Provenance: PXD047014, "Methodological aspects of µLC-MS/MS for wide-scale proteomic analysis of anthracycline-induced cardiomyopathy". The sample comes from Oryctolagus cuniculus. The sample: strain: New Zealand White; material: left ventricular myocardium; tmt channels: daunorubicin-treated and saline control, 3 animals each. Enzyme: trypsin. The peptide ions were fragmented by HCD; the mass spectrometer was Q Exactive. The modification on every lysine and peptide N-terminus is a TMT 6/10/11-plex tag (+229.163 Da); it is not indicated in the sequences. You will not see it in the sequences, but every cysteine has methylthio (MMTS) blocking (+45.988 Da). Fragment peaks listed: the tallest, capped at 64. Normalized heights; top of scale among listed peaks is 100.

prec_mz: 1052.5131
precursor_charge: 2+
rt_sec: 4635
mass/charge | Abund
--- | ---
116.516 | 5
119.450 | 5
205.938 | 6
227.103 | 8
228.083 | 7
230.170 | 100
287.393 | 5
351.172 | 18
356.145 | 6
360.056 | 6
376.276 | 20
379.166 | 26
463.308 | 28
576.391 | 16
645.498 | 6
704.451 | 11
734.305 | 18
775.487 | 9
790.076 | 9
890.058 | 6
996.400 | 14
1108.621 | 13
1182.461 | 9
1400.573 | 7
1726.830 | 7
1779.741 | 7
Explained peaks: 227.103: int(PE); 230.170: whole tag; 351.172: a1; 356.145: int(PEE); 376.276: y1; 379.166: b1; 463.308: y2; 576.391: y3; 704.451: y4; 734.305: b4; 775.487: y5; 996.400: b6; 1108.621: y8; 1182.461: b8; 1400.573: b10
Candidates:
1) CPEEFN[Deamidated]GEFAQLSK 99%
Modified residues: deamidation on N6
Molecular formula: C87[13C]8H144N18[15N]2O29S2
Calculated mass: 2103.0059 Da
Error: +2.7 ppm
Bonds covered: 9 of 13
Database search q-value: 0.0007
Protein: Histidine-rich glycoprotein (HRG, Q28640)
Protein positions: 505-518
Order not shown by the fragments: P2-E4, F5-N6, G7-E8